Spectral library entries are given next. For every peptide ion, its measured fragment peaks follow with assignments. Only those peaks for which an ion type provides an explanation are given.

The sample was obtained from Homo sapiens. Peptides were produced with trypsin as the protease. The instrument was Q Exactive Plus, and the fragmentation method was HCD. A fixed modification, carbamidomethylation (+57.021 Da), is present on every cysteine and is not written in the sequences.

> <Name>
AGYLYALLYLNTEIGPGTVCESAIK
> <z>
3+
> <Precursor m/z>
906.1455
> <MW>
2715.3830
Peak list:
mass=198.087;height=54 "internal NT-H2O"
mass=199.180;height=92 "internal LL-CO"
mass=201.123;height=137 "y(4)-NH3(2+)"
mass=212.103;height=130 "internal GPG"
mass=215.139;height=144 "internal EI-CO"
mass=216.098;height=157 "internal NT"
mass=227.175;height=111 "internal LL"
mass=228.135;height=160 "internal LN"
mass=235.108;height=98 "internal YA"
mass=243.133;height=103 "internal EI"
mass=249.160;height=217 "internal YL-CO"
mass=260.197;height=59 "y(2)"
mass=277.154;height=213 "internal YL"
mass=292.129;height=486 "b(3)"
mass=348.191;height=127 "internal LYA"
mass=377.217;height=137 "a(4)"
mass=405.214;height=173 "b(4)"
mass=440.218;height=108 "internal YLY"
mass=461.275;height=131 "internal LYAL"
mass=522.265;height=196 "y(10)-H2O(2+)"
mass=531.268;height=636 "y(10)(2+)"
mass=540.279;height=110 "a(5)"
mass=551.270;height=122 "y(11)-NH3(2+)"
mass=559.782;height=293 "y(11)(2+)"
mass=568.277;height=210 "b(5)"
mass=611.318;height=128 "a(6)"
mass=639.311;height=305 "b(6)"
mass=707.342;height=339 "y(6)"
mass=724.400;height=55 "a(7)"
mass=752.398;height=358 "b(7)"
mass=806.406;height=243 "y(7)"
mass=865.477;height=269 "b(8)"
mass=964.468;height=243 "y(9)"
mass=1000.552;height=130 "a(9)"
mass=1028.547;height=208 "b(9)"
mass=1043.512;height=54 "y(10)-H2O"
mass=1061.533;height=819 "y(10)"
mass=1118.553;height=999 "y(11)"
mass=1231.638;height=294 "y(12)"
Est. probability: 0.90

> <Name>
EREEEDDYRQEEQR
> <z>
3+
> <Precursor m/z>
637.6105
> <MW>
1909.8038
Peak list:
mass=136.076;height=67 "imm. Y"
mass=158.092;height=34 "y(1)-NH3"
mass=175.119;height=164 "y(1)"
mass=269.124;height=34 "b(2)-NH3"
mass=285.166;height=14 "y(2)-H2O"
mass=286.150;height=24 "b(2)"
mass=303.177;height=189 "y(2)"
mass=432.219;height=30 "y(3)"
mass=496.233;height=27 "y(7)-NH3(2+)"
mass=504.747;height=999 "y(7)(2+)"
mass=544.235;height=16 "b(4)"
mass=561.263;height=17 "y(4)"
mass=562.261;height=122 "y(8)(2+)"
mass=594.595;height=73 "y(13)(3+)"
mass=611.755;height=17 "b(9)(2+)"
mass=619.775;height=35 "y(9)(2+)"
mass=631.604;height=146 "prec-H2O(3+)"
mass=673.280;height=23 "b(5)"
mass=684.295;height=21 "y(10)(2+)"
mass=689.321;height=49 "y(5)"
mass=740.303;height=40 "b(11)(2+)"
mass=748.818;height=14 "y(11)(2+)"
mass=749.317;height=19 "y(11)(2+) M+1"
mass=788.304;height=75 "b(6)"
mass=795.815;height=16 "b(12)-H2O(2+)"
mass=804.825;height=127 "b(12)(2+)"
mass=813.335;height=52 "y(12)(2+)"
mass=828.395;height=19 "y(6)-NH3"
mass=868.856;height=25 "b(13)(2+)"
mass=869.353;height=33 "b(13)(2+) M+1"
mass=885.318;height=47 "b(7)-H2O"
mass=886.311;height=28 "b(7)-NH3"
mass=903.332;height=398 "b(7)"
Est. probability: 0.99

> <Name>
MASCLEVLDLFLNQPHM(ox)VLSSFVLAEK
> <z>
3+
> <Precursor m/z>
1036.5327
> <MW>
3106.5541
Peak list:
mass=228.134;height=203 "internal LN"
mass=229.118;height=189 "internal EV"
mass=235.119;height=121 "internal PH"
mass=243.109;height=214 "internal NQ"
mass=243.134;height=212 "internal LE"
mass=246.128;height=165 "internal CL-CO"
mass=248.069;height=658 "internal SC"
mass=258.145;height=350 "y(2)-H2O"
mass=261.160;height=117 "internal LF"
mass=274.122;height=255 "internal CL"
mass=276.156;height=396 "y(2)"
mass=290.117;height=308 "b(3)"
mass=301.097;height=231 "internal ASC-H2O"
mass=319.107;height=228 "internal ASC"
mass=347.192;height=866 "y(3)"
mass=361.155;height=418 "internal SCL"
mass=376.187;height=237 "internal DLF"
mass=403.165;height=437 "internal CLE"
mass=432.137;height=341 "b(4)-H2O"
mass=432.190;height=165 "internal ASCL"
mass=450.148;height=409 "b(4)"
mass=457.230;height=106 "internal EVLD"
mass=460.277;height=838 "y(4)"
mass=489.272;height=375 "internal LDLF"
mass=490.195;height=375 "internal SCLE"
mass=502.234;height=274 "internal CLEV"
mass=535.238;height=353 "a(5)"
mass=559.344;height=255 "y(5)"
mass=563.235;height=273 "b(5)"
mass=674.264;height=265 "b(6)-H2O"
mass=692.271;height=434 "b(6)"
mass=737.394;height=603 "y(13)(2+)"
mass=791.344;height=287 "b(7)"
mass=792.919;height=205 "y(14)-NH3(2+)"
mass=793.423;height=304 "y(14)-NH3(2+) M+1"
mass=826.440;height=194 "y(15)-CH4SO(2+)"
mass=858.442;height=510 "y(15)(2+)"
mass=880.477;height=359 "y(8)"
mass=882.989;height=168 "y(16)-CH4SO(2+)"
mass=914.987;height=405 "y(16)(2+)"
mass=956.519;height=224 "y(17)-CH4SO(2+)"
mass=988.524;height=575 "y(17)(2+)"
mass=993.560;height=374 "y(9)"
mass=1013.066;height=211 "y(18)-CH4SO(2+)"
mass=1019.456;height=111 "b(9)"
mass=1045.061;height=423 "y(18)(2+)"
mass=1070.575;height=440 "y(19)-CH4SO(2+)"
mass=1092.617;height=264 "y(10)"
mass=1102.582;height=724 "y(19)(2+)"
mass=1127.119;height=400 "y(20)-CH4SO(2+)"
mass=1127.612;height=738 "y(20)-CH4SO(2+) M+1"
mass=1150.601;height=97 "y(20)-NH3(2+)"
mass=1151.100;height=232 "y(20)-NH3(2+) M+1"
mass=1159.115;height=866 "y(20)(2+)"
mass=1200.144;height=96 "y(21)-NH3(2+)"
mass=1208.661;height=488 "y(21)(2+)"
mass=1239.661;height=285 "y(11)"
mass=1264.674;height=244 "y(22)-NH3(2+)"
mass=1273.176;height=443 "y(22)(2+)"
mass=1273.678;height=815 "y(22)(2+) M+1"
mass=1297.719;height=98 "y(23)-CH4SO(2+)"
mass=1298.212;height=193 "y(23)-CH4SO(2+) M+1"
mass=1324.669;height=242 "b(23)(2+)"
mass=1329.710;height=311 "y(23)(2+)"
mass=1376.720;height=201 "y(12)"
mass=1409.773;height=618 "y(13)-CH4SO"
mass=1473.773;height=999 "y(13)"
mass=1584.793;height=95 "y(14)-NH3"
mass=1715.888;height=308 "y(15)"
mass=1828.951;height=100 "y(16)"
Est. probability: 0.99

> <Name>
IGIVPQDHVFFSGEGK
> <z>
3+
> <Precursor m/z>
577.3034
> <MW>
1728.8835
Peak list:
mass=120.081;height=633 "imm. F"
mass=129.102;height=373 "y(1)-H2O"
mass=130.087;height=163 "y(1)-NH3"
mass=143.118;height=223 "a(2)"
mass=147.113;height=244 "y(1)"
mass=171.113;height=468 "b(2)"
mass=186.122;height=70 "y(2)-H2O"
mass=187.107;height=52 "y(2)-NH3"
mass=204.134;height=301 "y(2)"
mass=270.181;height=82 "internal GIV"
mass=284.197;height=245 "b(3)"
mass=341.146;height=177 "internal PQD"
mass=390.198;height=82 "y(4)"
mass=477.230;height=129 "y(5)"
mass=616.790;height=44 "y(11)-H2O(2+)"
mass=617.286;height=50 "y(11)-NH3(2+)"
mass=624.297;height=101 "y(6)"
mass=625.795;height=40 "y(11)(2+)"
mass=665.314;height=83 "y(12)-H2O(2+)"
mass=674.320;height=999 "y(12)(2+)"
mass=723.857;height=149 "y(13)(2+)"
mass=771.368;height=255 "y(7)"
mass=808.906;height=73 "y(15)(2+)"
mass=809.408;height=82 "y(15)(2+) M+1"
mass=870.433;height=92 "y(8)"
mass=1007.489;height=95 "y(9)"
mass=1122.520;height=137 "y(10)"
mass=1250.585;height=43 "y(11)"
mass=1347.635;height=232 "y(12)"
Est. probability: 0.99